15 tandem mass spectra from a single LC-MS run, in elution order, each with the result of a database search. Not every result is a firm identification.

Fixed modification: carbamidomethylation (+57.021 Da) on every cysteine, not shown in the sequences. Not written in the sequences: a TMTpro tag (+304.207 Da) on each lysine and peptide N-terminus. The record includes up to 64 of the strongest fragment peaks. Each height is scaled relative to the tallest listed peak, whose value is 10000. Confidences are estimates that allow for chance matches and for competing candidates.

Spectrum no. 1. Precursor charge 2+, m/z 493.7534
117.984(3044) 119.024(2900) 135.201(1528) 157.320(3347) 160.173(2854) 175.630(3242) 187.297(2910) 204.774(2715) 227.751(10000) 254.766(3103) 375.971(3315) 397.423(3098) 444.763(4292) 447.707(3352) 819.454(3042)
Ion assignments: nothing assigned
Assignment: unknown

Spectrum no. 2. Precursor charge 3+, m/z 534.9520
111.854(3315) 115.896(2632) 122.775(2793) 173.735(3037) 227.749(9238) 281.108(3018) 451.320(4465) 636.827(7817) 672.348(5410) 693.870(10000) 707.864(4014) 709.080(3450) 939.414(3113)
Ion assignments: nothing assigned
Assignment: none found

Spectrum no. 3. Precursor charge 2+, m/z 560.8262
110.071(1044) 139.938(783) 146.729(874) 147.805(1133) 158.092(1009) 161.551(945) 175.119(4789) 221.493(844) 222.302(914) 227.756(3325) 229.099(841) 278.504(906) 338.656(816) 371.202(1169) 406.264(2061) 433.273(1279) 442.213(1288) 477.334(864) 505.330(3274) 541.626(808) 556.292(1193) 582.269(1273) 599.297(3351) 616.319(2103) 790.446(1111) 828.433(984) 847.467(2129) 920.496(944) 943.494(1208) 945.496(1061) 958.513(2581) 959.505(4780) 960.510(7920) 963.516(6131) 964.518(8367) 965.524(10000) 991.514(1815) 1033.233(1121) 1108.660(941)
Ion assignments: 175.119 (y1) | 616.319 (y6) | 406.264 (b1) | 505.330 (b2) | 790.446 (b5) | 847.467 (b6) | 158.092 (y1-17) | 371.202 (y4-17) | 599.297 (y6-17) | 477.334 (a2) | 442.213 (internal PMGGV)
Assignment: TVPMGGVR
Assignment confidence: probable, 85%
Lower-ranked matches: anything else [unlikely, 15%]

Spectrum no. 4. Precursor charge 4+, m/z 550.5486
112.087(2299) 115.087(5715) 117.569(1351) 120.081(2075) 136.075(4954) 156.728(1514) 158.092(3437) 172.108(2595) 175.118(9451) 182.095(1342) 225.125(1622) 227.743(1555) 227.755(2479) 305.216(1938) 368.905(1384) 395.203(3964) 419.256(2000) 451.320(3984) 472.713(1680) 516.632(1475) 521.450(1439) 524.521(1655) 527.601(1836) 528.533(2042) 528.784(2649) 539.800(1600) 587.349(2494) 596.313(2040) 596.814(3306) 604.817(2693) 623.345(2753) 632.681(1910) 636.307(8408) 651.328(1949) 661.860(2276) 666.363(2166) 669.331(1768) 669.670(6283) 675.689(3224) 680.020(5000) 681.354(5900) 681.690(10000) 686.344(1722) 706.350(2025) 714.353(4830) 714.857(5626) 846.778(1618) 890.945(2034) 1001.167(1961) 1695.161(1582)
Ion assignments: nothing assigned
Assignment: unassigned

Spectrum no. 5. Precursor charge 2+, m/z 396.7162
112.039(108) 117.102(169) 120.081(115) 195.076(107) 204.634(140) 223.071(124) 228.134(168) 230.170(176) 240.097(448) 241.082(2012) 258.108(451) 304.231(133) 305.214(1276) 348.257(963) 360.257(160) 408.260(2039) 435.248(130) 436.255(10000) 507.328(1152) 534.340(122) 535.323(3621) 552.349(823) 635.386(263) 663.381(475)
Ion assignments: nothing assigned
Assignment: none found

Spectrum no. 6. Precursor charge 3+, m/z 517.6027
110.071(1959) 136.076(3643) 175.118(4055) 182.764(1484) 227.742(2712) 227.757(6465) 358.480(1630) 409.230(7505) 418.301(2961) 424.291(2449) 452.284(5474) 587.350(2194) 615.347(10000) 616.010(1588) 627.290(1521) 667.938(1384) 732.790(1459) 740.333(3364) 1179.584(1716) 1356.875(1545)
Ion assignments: 175.118 (y1) | 409.230 (y3) | 740.333 (y6) | 452.284 (b1) | 615.347 (b2) | 424.291 (a1) | 587.350 (a2) | 110.071 (immonium H) | 136.076 (immonium Y)
Assignment: FYPVSEDPHR
Assignment confidence: probable, 85%
Lower-ranked matches: anything else [unlikely, 15%]

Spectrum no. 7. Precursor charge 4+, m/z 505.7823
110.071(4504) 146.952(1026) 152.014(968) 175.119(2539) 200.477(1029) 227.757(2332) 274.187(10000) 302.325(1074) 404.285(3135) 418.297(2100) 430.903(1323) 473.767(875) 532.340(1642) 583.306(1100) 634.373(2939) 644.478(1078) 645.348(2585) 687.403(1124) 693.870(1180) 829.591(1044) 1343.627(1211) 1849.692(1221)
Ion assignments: 175.119 (y1) | 274.187 (y2) | 645.348 (y10^2) | 693.870 (y11^2) | 404.285 (b1) | 634.373 (b3) | 110.071 (immonium H)
Assignment: VTEPHQRPVPWDVR
Assignment confidence: probable, 85%
Lower-ranked matches: anything else [unlikely, 15%]

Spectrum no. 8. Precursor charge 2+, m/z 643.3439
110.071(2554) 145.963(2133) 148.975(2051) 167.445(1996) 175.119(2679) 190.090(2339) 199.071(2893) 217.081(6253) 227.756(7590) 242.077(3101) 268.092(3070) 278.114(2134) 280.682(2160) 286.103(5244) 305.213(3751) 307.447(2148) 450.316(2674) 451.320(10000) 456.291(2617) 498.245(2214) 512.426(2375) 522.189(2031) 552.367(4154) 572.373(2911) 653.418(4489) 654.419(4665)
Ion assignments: nothing assigned
Assignment: none found

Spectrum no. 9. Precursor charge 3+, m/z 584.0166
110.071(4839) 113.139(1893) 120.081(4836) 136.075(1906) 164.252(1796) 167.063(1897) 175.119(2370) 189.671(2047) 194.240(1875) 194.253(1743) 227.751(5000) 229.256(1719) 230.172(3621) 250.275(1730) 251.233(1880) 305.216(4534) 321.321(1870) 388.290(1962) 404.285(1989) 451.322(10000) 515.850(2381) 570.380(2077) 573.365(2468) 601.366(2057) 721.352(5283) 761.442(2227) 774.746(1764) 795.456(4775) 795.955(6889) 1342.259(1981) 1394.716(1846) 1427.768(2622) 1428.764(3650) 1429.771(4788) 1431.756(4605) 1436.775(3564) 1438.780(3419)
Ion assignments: nothing assigned
Assignment: no confident match

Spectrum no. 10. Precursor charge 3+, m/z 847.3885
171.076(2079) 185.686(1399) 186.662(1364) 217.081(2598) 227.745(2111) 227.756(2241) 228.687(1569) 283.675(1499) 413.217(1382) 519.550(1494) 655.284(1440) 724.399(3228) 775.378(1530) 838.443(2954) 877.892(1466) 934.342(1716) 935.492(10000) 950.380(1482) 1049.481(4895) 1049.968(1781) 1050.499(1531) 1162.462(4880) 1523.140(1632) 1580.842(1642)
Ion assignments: nothing assigned
Assignment: not identified

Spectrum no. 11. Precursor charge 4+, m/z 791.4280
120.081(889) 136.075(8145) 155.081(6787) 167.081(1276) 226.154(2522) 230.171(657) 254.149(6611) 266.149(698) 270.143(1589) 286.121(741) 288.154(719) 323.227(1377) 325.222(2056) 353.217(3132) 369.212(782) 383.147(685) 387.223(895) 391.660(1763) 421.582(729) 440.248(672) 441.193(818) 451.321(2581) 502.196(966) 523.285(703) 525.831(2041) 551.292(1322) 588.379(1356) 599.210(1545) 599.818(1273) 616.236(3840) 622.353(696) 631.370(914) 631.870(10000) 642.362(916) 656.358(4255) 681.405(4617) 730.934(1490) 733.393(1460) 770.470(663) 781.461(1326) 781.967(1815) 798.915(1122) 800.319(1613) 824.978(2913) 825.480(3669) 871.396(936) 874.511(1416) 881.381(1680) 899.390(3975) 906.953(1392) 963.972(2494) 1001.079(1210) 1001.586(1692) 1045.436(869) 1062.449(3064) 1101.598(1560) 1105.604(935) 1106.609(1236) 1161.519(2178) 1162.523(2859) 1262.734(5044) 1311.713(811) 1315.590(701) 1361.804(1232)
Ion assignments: nothing assigned
Assignment: no peptide assigned

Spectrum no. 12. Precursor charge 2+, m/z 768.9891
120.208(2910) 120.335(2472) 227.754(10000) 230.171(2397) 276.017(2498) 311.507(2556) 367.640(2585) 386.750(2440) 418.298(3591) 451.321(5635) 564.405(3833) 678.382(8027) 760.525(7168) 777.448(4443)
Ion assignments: 451.321 (y1) | 564.405 (y2) | 760.525 (y4) | 418.298 (b1) | 678.382 (b3) | 777.448 (b4)
Assignment: IMEVPVIK
Assignment confidence: probable, 90%
Lower-ranked matches: n/a

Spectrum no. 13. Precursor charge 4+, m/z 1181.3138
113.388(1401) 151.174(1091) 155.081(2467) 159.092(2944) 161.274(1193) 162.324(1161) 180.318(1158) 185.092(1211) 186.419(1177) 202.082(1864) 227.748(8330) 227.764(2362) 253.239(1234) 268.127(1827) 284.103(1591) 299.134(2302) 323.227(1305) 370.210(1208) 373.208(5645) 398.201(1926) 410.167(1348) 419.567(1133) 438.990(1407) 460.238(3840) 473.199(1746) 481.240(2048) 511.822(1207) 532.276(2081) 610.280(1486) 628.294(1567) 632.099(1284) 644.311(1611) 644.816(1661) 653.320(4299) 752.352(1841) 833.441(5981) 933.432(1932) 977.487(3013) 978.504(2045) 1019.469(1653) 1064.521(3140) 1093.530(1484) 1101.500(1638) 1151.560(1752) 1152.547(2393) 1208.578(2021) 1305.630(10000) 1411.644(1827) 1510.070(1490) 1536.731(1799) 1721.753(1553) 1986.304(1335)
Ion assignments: nothing assigned
Assignment: none found

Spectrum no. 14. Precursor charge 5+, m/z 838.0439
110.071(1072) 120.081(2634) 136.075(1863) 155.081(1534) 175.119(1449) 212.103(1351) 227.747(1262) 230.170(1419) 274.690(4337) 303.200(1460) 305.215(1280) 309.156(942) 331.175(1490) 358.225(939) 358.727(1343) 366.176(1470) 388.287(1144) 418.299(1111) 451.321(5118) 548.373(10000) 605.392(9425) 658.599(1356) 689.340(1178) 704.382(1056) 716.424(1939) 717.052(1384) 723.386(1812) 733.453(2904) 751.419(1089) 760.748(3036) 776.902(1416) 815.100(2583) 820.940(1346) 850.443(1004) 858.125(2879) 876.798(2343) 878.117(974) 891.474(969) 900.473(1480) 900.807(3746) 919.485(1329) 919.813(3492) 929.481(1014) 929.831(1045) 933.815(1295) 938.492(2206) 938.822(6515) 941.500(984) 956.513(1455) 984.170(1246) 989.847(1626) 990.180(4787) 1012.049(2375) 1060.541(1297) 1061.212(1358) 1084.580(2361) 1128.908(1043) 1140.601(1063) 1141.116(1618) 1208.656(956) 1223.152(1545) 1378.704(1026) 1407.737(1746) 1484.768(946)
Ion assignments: nothing assigned
Assignment: no reliable match

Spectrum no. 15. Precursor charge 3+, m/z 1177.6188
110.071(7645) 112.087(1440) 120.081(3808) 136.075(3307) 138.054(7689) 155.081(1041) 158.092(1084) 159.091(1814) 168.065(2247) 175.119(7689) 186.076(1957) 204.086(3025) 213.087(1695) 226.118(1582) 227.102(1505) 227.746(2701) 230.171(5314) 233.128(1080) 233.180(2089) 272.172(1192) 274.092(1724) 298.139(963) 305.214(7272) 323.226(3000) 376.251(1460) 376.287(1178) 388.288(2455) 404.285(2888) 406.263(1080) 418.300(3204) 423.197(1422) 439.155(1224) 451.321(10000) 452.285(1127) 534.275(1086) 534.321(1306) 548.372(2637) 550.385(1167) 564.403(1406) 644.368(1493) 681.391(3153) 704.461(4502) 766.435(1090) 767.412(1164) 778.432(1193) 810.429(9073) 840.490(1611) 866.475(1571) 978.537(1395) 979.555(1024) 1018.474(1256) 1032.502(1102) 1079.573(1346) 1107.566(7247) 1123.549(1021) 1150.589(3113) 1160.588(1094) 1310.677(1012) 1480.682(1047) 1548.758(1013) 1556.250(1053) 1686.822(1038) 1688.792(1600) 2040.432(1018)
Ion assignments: nothing assigned
Assignment: none found

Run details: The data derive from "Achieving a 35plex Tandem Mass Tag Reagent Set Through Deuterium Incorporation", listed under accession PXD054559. organism=Homo sapiens. The protease used was trypsin. Spectra were acquired by HCD fragmentation.